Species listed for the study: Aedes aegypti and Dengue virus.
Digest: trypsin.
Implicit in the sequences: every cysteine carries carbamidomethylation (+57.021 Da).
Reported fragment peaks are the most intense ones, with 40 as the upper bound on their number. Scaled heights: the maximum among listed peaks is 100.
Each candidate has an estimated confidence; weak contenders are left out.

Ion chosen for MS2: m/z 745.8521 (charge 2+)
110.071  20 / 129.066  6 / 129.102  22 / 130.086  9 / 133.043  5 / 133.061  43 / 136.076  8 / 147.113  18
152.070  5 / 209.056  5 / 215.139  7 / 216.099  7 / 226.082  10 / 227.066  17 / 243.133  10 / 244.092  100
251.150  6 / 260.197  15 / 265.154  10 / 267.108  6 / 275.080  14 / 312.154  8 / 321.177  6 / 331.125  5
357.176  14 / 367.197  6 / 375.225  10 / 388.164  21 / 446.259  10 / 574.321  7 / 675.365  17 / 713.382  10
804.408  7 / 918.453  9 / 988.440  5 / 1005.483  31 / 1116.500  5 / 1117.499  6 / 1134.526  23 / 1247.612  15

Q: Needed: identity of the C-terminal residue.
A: Lysine, symbol K.

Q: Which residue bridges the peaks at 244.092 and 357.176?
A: Observed difference: 113.084. Matching residue: leucine or isoleucine (L/I). Residue mass: 113.084.

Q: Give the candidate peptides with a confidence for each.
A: DQLESNETQADLK
Probability: 0.99

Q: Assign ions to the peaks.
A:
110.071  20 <?> / 129.066  6 <?> / 129.102  22 <y1-18> / 130.086  9 <y1-17> / 133.043  5 <?> / 133.061  43 <?> / 136.076  8 <?> / 147.113  18 <y1>
152.070  5 <?> / 209.056  5 <?> / 215.139  7 <LE-28 internal> / 216.099  7 <a2> / 226.082  10 <b2-18> / 227.066  17 <b2-17> / 243.133  10 <LE internal> / 244.092  100 <b2>
251.150  6 <?> / 260.197  15 <y2> / 265.154  10 <?> / 267.108  6 <?> / 275.080  14 <?> / 312.154  8 <?> / 321.177  6 <?> / 331.125  5 <ESN internal>
357.176  14 <b3> / 367.197  6 <?> / 375.225  10 <y3> / 388.164  21 <?> / 446.259  10 <y4> / 574.321  7 <y5> / 675.365  17 <y6> / 713.382  10 <?>
804.408  7 <y7> / 918.453  9 <y8> / 988.440  5 <?> / 1005.483  31 <y9> / 1116.500  5 <?> / 1117.499  6 <y10-17> / 1134.526  23 <y10> / 1247.612  15 <y11>

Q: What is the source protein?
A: Uncharacterized protein (5576894, A0A6I8T847, Aedes aegypti), residues 89 to 101 (not unique: other genes encoding it, 1).

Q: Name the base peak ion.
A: Assignment for m/z 244.092: b2, i.e. the first 2 residues (DQ), charge 1+.

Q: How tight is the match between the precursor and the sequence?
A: The error is 0.0 ppm relative to the theoretical m/z of 745.8521.